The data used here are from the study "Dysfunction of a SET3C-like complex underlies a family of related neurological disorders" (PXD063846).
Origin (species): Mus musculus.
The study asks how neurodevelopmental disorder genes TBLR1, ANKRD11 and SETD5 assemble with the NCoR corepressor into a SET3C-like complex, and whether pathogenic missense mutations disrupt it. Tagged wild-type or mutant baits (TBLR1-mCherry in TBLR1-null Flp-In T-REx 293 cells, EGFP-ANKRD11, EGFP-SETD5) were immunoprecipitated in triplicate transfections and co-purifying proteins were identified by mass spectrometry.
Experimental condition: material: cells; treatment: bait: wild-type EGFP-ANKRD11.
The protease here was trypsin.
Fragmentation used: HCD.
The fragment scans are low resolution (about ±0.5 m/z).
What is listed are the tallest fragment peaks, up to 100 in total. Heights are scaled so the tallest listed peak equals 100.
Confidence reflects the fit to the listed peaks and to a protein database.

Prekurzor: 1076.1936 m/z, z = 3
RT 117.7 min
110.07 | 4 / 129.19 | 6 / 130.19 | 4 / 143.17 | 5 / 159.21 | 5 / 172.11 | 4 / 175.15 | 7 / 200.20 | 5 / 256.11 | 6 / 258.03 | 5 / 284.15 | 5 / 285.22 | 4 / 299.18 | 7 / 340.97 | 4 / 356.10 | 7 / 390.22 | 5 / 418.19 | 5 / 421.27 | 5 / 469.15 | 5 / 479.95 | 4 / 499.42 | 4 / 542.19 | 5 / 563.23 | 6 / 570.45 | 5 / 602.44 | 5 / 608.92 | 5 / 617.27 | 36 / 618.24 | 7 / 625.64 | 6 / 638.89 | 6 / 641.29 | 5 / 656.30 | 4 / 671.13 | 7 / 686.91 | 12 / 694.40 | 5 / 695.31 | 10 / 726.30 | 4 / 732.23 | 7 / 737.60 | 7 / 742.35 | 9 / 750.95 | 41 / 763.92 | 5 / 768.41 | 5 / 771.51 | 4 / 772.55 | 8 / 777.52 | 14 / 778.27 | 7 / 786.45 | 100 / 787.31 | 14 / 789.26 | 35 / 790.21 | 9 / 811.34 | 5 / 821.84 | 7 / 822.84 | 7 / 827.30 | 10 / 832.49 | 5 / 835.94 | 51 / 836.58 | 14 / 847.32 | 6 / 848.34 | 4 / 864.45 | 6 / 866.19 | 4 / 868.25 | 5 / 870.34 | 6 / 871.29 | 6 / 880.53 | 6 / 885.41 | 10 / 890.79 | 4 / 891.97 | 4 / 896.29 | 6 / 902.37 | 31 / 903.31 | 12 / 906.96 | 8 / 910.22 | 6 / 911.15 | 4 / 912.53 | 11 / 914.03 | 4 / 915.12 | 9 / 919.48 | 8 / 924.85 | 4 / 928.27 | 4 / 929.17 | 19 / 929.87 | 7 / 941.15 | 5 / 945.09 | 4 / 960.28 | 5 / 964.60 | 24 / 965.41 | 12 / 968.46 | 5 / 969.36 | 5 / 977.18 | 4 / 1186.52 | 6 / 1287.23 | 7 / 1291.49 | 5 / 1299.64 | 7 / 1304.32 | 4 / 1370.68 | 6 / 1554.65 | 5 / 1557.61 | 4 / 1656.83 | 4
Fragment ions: 175.15 (y(1) +R) | 617.27 (y(5)) | 732.23 (y(6) +D) | 789.26 (y(7) +G) | 902.37 (y(8) +I) | 1186.52 (y(11) +GNI) | 1299.64 (y(12) +L) | 1370.68 (y(13) +A) | 284.15 (b(2) +[Carbamidomethyl]-LL) | 421.27 (b(3) +H) | 742.35 (b(6) +SPH) | 870.34 (b(7) +Q) | 686.91 (b(11)^2+) | 750.95 (b(12)^2+ +Q) | 786.45 (b(13)^2+ +A) | 835.94 (b(14)^2+ +V) | 929.17 (b(15)^2+ +W) | 964.60 (b(16)^2+ +A) | 885.41 (y(8)-17) | 1554.65 (b(13)-17) | 777.52 (b(13)-18^2+) | 143.17 (a(1)) | 256.11 (a(2)) | 827.30 (b(14)-18^2+ or b(14)-17^2+) | 110.07 (Imm-H) | 618.24 (y(5) M+1) | 790.21 (y(7) M+1) | 903.31 (y(8) M+1)
Proposed peptides:
1. [Carbamidomethyl]-LLHSPHQNVC[Carbamidomethyl]EQAVWALGNIIGDGPQC[Carbamidomethyl]R (prob. 50%)
2. LLH[Carbamidomethyl]SPHQNVC[Carbamidomethyl]EQAVWALGNIIGDGPQC[Carbamidomethyl]R (prob. 20%)
3. another sequence or form (prob. 30%)
Same sequence; the site is what is uncertain.